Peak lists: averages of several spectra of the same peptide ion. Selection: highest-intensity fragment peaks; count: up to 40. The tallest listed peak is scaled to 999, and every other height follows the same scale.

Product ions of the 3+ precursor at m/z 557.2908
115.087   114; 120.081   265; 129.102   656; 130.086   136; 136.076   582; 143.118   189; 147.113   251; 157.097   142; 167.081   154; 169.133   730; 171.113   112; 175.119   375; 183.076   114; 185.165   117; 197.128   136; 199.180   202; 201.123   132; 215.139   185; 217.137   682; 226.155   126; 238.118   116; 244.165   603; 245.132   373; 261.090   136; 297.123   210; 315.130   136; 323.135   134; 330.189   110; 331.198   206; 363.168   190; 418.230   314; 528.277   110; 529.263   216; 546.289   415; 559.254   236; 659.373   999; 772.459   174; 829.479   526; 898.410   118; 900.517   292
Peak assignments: 659.373 y6 | 217.137 a2 | 129.102 y1-18 | 244.165 y2 | 829.479 y8 | 546.289 y5 | 245.132 b2 | 418.230 y4 | 900.517 y9 | 147.113 y1 | 559.254 b5 | 529.263 y5-17 | 297.123 EAN-18 internal | 331.198 y3 | 143.118 GI-28 internal | 772.459 y7 | 157.097 y3-18(2+) | 130.086 y1-17 | 315.130 EAN internal | 261.090 ME internal | 226.155 y2-18 | 898.410 b9 | 171.113 GI internal | 330.189 y6(2+) | 528.277 y5-18
Matches:
1. LMEANPNAGIIQSSPK (0.99)
Mods: none | Intensity explained: 68% | Backbone bonds with an ion: 11 of 15 | Protein match: Glucans biosynthesis glucosyltransferase H (mdoH, P62517) | Position in protein: 362-377 | Species: Escherichia coli | Residues the ladder does not order: L1-M2, E3-N5, P6-N7

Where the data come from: The sample is from Escherichia coli. Fragmentation technique: HCD.